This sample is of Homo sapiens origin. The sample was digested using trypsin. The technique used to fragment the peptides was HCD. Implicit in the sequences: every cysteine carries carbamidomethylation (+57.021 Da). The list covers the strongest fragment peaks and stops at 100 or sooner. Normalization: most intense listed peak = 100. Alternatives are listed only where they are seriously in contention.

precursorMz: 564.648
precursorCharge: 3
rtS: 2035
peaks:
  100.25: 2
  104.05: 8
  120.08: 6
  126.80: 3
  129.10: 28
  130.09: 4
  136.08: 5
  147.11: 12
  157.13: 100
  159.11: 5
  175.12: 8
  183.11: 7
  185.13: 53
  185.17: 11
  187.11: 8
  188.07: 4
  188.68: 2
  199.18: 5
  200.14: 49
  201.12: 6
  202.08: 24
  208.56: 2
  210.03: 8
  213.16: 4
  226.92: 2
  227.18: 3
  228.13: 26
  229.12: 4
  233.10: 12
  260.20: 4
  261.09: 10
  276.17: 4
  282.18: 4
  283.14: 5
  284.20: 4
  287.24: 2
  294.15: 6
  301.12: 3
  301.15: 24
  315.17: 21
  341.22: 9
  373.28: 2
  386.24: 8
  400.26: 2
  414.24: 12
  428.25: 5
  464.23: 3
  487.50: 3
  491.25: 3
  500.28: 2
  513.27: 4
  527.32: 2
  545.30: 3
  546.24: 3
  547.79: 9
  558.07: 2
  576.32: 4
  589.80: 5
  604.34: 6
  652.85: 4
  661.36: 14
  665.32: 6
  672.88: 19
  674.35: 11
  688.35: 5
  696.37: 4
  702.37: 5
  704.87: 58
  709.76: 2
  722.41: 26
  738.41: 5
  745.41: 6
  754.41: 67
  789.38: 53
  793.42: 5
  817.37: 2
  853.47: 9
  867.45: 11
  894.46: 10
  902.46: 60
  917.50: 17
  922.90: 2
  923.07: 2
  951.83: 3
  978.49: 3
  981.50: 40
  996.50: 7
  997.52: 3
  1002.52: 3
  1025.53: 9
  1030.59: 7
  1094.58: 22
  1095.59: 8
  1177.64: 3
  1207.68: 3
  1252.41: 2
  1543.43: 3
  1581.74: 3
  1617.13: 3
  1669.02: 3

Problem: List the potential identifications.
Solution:
  ALVSNLISTKEELM(ox)K (99%)

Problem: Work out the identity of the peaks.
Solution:
a2	157.13
y13++	754.41
y12++	704.87
b2	185.13
y8	981.50
y1-H2O	129.10
y13-CH4SO++	722.41
int VSN	301.15
y9	1094.58
int SNL	315.17
y8-CH4SO	917.50
y11++	661.36
y1	147.11
int LVSN	414.24
y7	894.46
int NLI	341.22
y9++	547.79
imm M	104.05
y9-CH4SO	1030.59
y10++	604.34
y2	294.15
y5	665.32
int SNLI	428.25
int VSN-H2O	283.14
y6	793.42
b3	284.20
y1-NH3	130.09
y8++	491.25

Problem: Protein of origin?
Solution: Nesprin-2 (SYNE2, Q8WXH0), residues 3405 to 3419.

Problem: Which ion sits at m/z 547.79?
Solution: The signal at m/z 547.79 corresponds to y9++, namely the last 9 residues (ISTKEELMK), charge 2+.

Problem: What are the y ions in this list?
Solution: y1, y2, y5, y6, y7, y8, y9, y10, y11, y12 and y13.